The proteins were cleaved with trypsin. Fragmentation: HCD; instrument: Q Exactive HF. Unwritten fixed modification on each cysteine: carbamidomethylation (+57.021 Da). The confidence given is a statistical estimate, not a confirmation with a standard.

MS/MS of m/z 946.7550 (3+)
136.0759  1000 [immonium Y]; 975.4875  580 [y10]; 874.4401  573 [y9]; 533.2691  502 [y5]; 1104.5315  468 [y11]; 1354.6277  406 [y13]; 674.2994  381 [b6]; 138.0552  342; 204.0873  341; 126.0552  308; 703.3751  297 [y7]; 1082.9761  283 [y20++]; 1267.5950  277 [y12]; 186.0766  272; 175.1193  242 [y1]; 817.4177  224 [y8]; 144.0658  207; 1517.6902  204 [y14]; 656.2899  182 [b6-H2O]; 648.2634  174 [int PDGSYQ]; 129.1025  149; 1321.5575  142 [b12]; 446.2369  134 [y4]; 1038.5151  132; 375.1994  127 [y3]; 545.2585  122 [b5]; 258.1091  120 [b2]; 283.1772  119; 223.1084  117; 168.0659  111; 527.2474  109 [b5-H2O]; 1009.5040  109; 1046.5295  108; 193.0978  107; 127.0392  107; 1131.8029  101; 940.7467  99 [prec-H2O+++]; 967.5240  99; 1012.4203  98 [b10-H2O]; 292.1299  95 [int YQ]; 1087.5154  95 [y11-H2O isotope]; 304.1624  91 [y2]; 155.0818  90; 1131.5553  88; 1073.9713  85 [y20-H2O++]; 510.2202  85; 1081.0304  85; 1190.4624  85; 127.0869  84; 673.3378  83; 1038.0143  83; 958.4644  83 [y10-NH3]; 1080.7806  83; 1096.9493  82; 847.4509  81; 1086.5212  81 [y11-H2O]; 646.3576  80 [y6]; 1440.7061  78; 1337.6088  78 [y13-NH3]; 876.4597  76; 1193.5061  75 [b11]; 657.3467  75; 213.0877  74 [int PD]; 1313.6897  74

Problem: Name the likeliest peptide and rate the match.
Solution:
1. QESSIEPDGSYQYSYETGNGISAAER, 0.99

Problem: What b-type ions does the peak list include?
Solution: b2, b5, b6, b11 and b12.

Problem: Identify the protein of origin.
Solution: Putative cuticle protein (BmorCPR43, C0H6N5), residues 30 to 55.